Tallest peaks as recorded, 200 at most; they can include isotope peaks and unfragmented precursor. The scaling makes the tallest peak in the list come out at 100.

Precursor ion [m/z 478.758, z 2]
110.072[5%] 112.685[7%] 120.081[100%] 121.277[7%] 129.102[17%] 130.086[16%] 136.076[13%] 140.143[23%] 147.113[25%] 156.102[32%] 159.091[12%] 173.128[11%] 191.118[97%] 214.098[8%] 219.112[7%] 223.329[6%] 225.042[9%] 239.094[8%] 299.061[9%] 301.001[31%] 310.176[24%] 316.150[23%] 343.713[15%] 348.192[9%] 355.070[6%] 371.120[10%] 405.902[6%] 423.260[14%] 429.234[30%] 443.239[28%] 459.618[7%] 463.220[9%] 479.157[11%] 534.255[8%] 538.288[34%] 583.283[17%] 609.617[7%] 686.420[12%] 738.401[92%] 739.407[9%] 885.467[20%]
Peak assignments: y1 +K (147.113), y2 +Y (310.176), y3 +I (423.260), y4 +D (538.288), y5 +K[Lactyl] (738.401), y6 +F (885.467), y6++ (443.239), b2 +AF (219.112), b4 +K[Lactyl]D (534.255), y1-H2O (129.102), y1-NH3 (130.086), a2 (191.118), int(K[Lactyl]D) (316.150), int(FK[Lactyl]) (348.192), int(K[Lactyl]DI) (429.234), int(FK[Lactyl]D) (463.220), imm. F (120.081), imm. Y (136.076), y5 M+1 (739.407)
Leading candidate: AFK[Lactyl]DIYK - probable
Chemical formula: C46H69N9O13
Bonds covered: 6 of 6
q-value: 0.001

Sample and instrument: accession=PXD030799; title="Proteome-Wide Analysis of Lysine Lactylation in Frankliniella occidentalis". The sample was sourced from Frankliniella sp. BIOUG14947-G11. Sample conditions: material: whole insect; extract: anti-lactyllysine immunoaffinity enrichment. For digestion, trypsin was used. Note that the data were acquired on Q Exactive HF with HCD fragmentation.